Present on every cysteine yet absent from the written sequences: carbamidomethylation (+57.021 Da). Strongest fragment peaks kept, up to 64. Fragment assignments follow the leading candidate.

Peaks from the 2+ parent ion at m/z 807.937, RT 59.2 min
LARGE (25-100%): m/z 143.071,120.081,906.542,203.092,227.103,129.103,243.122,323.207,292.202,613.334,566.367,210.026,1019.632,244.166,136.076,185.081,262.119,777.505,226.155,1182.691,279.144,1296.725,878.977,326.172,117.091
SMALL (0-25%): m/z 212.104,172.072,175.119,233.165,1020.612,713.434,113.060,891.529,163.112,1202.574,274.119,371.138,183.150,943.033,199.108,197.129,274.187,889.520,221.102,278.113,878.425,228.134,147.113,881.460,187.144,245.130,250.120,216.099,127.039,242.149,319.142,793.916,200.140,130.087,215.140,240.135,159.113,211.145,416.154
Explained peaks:
mz,ion
147.11,y1 +K
777.51,y6
906.54,y7 +E
1019.63,y8 +I
1182.69,y9 +Y
1296.73,y10 +N
172.07,b2 +GN
319.14,b3 +F
129.10,y1-H2O
130.09,y1-NH3
889.52,y7-NH3
416.15,b4-NH3
120.08,imm(F)
136.08,imm(Y)
Top hit: GNFNYIEFTRILK (confidence 99%)
Elemental formula: C76H115N19O20; Calculated mass: 1613.8566 Da; Stretches of unproven order: G1-N2, F8-L12

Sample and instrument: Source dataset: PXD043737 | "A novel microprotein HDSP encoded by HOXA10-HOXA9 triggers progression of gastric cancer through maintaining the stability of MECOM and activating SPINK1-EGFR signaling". The material is from Homo sapiens. The proteins underwent trypsin digestion. Acquisition details: instrument Q Exactive HF, fragmentation HCD.